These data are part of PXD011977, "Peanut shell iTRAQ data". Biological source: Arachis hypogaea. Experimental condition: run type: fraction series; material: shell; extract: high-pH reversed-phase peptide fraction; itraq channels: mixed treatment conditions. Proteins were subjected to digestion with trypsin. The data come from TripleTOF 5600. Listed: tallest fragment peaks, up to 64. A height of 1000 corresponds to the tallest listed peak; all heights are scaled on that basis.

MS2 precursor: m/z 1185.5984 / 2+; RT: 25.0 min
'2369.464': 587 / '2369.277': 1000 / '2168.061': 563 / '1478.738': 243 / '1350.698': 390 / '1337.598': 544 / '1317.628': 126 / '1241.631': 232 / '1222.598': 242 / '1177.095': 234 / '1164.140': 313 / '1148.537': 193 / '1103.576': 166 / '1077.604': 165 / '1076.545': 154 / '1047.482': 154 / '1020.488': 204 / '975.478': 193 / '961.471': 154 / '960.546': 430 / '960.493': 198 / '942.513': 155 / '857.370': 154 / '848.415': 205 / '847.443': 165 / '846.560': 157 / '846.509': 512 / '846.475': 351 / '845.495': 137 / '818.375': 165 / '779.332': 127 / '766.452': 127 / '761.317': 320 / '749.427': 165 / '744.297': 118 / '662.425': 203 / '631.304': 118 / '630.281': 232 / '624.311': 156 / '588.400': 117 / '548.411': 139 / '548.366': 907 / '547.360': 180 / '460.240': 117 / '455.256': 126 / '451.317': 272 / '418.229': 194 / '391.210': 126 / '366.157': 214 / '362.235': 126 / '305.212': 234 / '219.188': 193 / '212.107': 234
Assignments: 451.317 [y1], 548.366 [y2], 662.425 [y3], 846.509 [y5], 960.546 [y6], 1350.698 [y9], 1478.738 [y10], 2168.061 [y16], 779.332 [b7], 1020.488 [b9], 1148.537 [b10], 942.513 [y6-H2O], 630.281 [b6-H2O], 761.317 [b7-H2O], 1177.095 [parent-NH3++], 305.212 [intact tag]
Leading candidate: TTPNAYMLQQFDNPSNPK[+304.2054] - secure, 99%
Chemical formula: C97[13C]7H160N27[15N]O33S
Bond coverage: 10 of 17
Stretches of unproven order: P3-M7, F11-D12, P14-S15